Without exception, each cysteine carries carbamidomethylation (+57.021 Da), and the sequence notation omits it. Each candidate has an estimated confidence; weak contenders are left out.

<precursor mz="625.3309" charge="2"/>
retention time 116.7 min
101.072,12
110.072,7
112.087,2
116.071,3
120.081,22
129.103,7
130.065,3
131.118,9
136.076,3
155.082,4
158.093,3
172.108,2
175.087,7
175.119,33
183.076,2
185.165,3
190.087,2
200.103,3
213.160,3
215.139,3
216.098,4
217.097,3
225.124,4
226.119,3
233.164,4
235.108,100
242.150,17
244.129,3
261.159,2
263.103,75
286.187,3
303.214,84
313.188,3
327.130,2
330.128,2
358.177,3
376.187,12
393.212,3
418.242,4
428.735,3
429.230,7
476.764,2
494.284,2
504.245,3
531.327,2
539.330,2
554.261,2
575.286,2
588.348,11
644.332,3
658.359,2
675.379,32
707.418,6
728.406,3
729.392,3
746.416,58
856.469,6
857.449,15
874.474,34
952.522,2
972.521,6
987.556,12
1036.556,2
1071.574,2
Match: DFLQASGLDKR
Reliability: near certain, 99%
Molecular formula: C54H88N16O18
Theoretical neutral mass: 1248.6463 Da
Mass error: +0.8 ppm
Share of listed intensity explained: 86%
Backbone bonds with an ion: 9 of 10
From protein: Phosphoenolpyruvate synthase (ppsA, A0ABR4RGW5)
Position in protein: 52-62
Fragment matches:
- a2, 235.11
- y2, 303.21
- b2, 263.10
- y7, 746.42
- y8, 874.47
- y1, 175.12
- y6, 675.38
- immonium F, 120.08
- int LQ, 242.15
- y8-NH3, 857.45
- b3, 376.19
- immonium Q, 101.07
- y9, 987.56
- y5, 588.35
- y8-NH3(2+), 429.23
- y8-H2O, 856.47
- int FL-CO, 233.16
- y3, 418.24
- int ASG, 216.10
- b3-H2O, 358.18
- y8-H2O(2+), 428.74
- y2-NH3, 286.19
- int QA, 200.10
- y7-H2O, 728.41
- y7-NH3, 729.39
- y1-NH3, 158.09
- int DK, 244.13
- b4, 504.25
- int LQA, 313.19
- y4, 531.33
- immonium R-NH3, 112.09
- y6-NH3, 658.36
- int QA-CO, 172.11
- int FL, 261.16
- y9(2+), 494.28
- b5, 575.29

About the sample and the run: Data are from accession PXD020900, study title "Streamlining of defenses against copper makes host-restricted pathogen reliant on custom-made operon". The analysed material came from Bordetella bronchiseptica. Conditions of this sample: material: cells; medium: Stainer-Scholte medium. The enzyme used for digestion was trypsin. Mass spectrometer used: Q Exactive.